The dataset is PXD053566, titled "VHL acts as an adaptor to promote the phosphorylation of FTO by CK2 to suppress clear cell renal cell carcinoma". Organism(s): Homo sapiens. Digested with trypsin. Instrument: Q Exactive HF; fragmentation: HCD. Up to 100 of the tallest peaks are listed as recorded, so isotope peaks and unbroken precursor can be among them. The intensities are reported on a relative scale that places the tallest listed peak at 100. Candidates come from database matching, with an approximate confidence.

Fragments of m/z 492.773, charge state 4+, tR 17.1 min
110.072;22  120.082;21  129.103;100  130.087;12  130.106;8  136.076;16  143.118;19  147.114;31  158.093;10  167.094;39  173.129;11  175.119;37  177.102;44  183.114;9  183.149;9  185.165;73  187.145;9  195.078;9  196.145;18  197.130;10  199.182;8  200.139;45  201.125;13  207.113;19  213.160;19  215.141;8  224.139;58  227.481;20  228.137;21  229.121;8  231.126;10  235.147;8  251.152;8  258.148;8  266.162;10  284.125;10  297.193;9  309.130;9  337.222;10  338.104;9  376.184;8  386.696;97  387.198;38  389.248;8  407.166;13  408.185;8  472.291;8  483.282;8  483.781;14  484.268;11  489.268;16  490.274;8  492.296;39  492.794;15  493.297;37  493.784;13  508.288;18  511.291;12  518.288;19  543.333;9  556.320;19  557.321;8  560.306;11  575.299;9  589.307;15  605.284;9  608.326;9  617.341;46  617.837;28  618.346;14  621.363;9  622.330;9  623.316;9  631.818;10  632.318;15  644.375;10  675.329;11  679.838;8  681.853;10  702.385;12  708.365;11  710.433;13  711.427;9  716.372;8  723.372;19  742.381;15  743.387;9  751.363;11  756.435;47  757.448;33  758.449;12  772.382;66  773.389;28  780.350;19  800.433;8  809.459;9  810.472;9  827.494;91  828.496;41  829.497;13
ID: KHLEINPDH[Carbamidomethyl]PIVETLR (0.80) or KHLEINPD[Carbamidomethyl]HPIVETLR (0.10)
Same sequence; the site is what is uncertain.
From protein: Heat shock protein HSP 90-beta (HSP90AB1, P08238) | Residues: 624-639 | Protein's organism: Homo sapiens
Peak assignments (top candidate):
| m/z | ion |
|---|---|
| 110.07 | immonium H |
| 158.09 | y1-17 |
| 175.12 | y1 |
| 266.16 | b2 |
| 389.25 | y3 |
| 484.27 | b12(3+) |
| 508.29 | b4 |
| 511.29 | y8(2+) |
| 518.29 | y4 |
| 608.33 | y10-18(2+) |
| 617.34 | y10(2+) |
| 621.36 | b5 |
| 827.49 | y7 |
| 828.50 | y7+i |
| 829.50 | y7+2i |